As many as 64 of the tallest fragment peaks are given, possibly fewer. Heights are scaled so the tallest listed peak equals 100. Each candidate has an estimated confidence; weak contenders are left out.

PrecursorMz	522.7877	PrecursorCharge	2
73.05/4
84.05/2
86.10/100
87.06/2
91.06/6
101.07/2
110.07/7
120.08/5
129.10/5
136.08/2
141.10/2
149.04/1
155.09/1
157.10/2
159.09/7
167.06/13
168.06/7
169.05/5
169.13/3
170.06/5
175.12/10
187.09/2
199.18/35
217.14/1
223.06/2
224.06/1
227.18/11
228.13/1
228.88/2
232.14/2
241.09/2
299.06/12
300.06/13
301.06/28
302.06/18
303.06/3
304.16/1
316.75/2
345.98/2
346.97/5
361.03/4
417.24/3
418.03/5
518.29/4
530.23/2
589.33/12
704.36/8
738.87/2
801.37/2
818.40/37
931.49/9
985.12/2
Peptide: ILNDATIER, probability 99%
PTMs: none | Elemental formula: C44H77N13O16 | Theoretical neutral mass: 1043.5611 Da | Measured neutral mass: 1043.561 Da | Order taken from the database: none
Ion assignments: 175.12 y1 | 304.16 y2 | 417.24 y3 | 518.29 y4 | 589.33 y5 | 704.36 y6 | 818.40 y7 | 931.49 y8 | 227.18 b2 | 801.37 y7-NH3 | 199.18 a2 | 228.13 internal LN | 84.05 imm(E-H2O) | 86.10 imm(L/I) | 87.06 imm(N)

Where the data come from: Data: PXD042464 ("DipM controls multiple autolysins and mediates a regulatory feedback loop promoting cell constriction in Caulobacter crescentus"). The origin of the sample is Caulobacter vibrioides. The sample: strain: NA1000 derivative; material: cells; extract: anti-FLAG co-immunoprecipitation after formaldehyde crosslinking. Proteins were cut into peptides with trypsin. Precursors were fragmented using HCD; instrument: Q Exactive Plus.